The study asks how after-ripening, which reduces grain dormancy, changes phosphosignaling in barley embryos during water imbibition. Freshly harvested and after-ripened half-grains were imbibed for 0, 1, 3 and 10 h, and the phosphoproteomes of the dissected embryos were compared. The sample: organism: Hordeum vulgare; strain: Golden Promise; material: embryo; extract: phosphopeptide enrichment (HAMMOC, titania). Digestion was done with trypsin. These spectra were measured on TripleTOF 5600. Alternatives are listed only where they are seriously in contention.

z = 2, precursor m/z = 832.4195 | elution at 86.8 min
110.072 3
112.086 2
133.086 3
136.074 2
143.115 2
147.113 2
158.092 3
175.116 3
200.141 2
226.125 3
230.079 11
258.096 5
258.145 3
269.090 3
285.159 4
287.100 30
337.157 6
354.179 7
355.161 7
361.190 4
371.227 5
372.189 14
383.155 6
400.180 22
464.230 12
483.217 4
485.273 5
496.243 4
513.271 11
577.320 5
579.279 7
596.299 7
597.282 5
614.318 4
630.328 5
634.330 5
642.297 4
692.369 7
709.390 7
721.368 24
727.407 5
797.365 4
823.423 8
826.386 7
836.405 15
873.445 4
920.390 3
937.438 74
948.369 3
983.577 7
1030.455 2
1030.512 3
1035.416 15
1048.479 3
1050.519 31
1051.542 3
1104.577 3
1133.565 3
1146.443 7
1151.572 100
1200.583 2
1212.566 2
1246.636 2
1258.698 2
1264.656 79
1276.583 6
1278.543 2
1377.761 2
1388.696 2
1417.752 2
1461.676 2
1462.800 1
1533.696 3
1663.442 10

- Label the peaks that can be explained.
  158.092 → y1-NH3
175.116 → y1
230.079 → b2
258.145 → internal-SGI
269.090 → b3-H2O
285.159 → internal-NGI
287.100 → b3
372.189 → a4
383.155 → b4-NH3
400.180 → b4
464.230 → y4
485.273 → a5
496.243 → b5-NH3
513.271 → b5
577.320 → y5
596.299 → b6-H2O
597.282 → b6-NH3
614.318 → b6
634.330 → y6
709.390 → b7-H2O
721.368 → y7
727.407 → b7
823.423 → p-H2O++
836.405 → y8
937.438 → y9
1030.512 → b10
1050.519 → y10
1133.565 → y11-H2O
1151.572 → y11
1246.636 → y12-H2O
1264.656 → y12
1377.761 → y13
1388.696 → b14
1417.752 → y14-NH3

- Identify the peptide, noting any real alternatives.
  1. DNGIITITDSGIGMTR (confident, 99%)

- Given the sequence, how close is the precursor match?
  Using the theoretical m/z of 832.4196, one obtains an error of -0.1 ppm.

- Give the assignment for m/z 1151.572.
  You are looking at y11 at m/z 1151.572, which corresponds to the last 11 residues (TITDSGIGMTR), charge 1+.

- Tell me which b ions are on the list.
  b2, b3, b4, b5, b6, b7, b10 and b14.

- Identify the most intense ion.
  mz=1151.572; ion=y11; description=the last 11 residues (TITDSGIGMTR), charge 1+